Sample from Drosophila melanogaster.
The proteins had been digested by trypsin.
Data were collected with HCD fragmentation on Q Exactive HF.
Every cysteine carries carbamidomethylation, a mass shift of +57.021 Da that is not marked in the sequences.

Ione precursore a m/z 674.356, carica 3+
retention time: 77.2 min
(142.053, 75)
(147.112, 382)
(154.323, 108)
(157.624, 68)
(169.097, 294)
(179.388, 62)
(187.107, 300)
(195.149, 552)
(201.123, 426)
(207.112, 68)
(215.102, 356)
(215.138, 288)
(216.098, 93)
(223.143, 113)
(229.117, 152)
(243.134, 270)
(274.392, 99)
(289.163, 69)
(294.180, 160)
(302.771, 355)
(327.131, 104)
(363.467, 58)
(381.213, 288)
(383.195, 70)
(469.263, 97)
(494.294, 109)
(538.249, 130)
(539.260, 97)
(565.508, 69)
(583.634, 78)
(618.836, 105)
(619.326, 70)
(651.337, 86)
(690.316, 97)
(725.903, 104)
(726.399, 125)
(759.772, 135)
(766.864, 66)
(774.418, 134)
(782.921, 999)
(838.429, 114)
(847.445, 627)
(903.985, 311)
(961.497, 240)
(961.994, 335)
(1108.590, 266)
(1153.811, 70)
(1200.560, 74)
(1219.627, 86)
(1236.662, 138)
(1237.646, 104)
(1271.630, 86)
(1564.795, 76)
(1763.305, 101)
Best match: VDLENTIQSLREELSFK
Estimated confidence: 99%
Elemental formula: C88H145N23O31
Calculated mass: 2020.0477 Da
Bond coverage: 11 of 16
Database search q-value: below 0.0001
From protein: Lamin Dm0 (Lam, P08928)
Location: 214-230
Protein's organism: Drosophila melanogaster
Precursor neutral mass: 2020.046 Da
Ion assignments:
  147.112 y1
  187.107 a2
  201.123 SL internal
  215.102 b2
  215.138 TI internal
  216.098 NT internal
  229.117 DL internal
  243.134 LE internal
  294.180 y2
  381.213 y3
  494.294 y4
  618.836 y10(2+)
  725.903 y12(2+)
  726.399 y12(2+) M+1
  774.418 y13-NH3(2+)
  782.921 y13(2+)
  838.429 y14-H2O(2+)
  847.445 y14(2+)
  903.985 y15(2+)
  961.497 y16(2+)
  961.994 y16(2+) M+1
  1108.590 y9
  1219.627 y10-NH3
  1236.662 y10